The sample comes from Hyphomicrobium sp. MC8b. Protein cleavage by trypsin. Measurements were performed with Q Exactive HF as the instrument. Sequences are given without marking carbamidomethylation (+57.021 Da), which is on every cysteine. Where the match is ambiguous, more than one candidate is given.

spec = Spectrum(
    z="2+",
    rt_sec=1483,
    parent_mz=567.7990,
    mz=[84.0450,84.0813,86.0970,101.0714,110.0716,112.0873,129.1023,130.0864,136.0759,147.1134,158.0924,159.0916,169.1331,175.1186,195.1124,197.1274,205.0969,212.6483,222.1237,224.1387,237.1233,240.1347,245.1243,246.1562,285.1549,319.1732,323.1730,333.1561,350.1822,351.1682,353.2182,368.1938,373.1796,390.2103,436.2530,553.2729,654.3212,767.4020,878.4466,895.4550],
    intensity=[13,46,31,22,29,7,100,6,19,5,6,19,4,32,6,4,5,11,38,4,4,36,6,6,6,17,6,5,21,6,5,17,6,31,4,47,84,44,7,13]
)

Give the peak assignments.
175.1186: y1 +R; 319.1732: y3 +GS; 390.2103: y4 +A; 553.2729: y5 +Y; 654.3212: y6 +T; 767.4020: y7 +L; 240.1347: b2 +(pyro)-QK; 368.1938: b3 +Q; 158.0924: y1-NH3; 245.1243: y2-NH3; 373.1796: y4-NH3; 222.1237: b2-H2O; 350.1822: b3-H2O; 351.1682: b3-NH3; 84.0450: a1; 84.0813: immonium K-NH3; 86.0970: immonium L/I; 101.0714: immonium Q; 112.0873: immonium R-NH3; 136.0759: immonium Y

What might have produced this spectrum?
(pyro)-QKQLTYAGSR, probability 0.99

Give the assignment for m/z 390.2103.
At m/z 390.2103 the ion is y4, which denotes the last 4 residues (AGSR), charge 1+.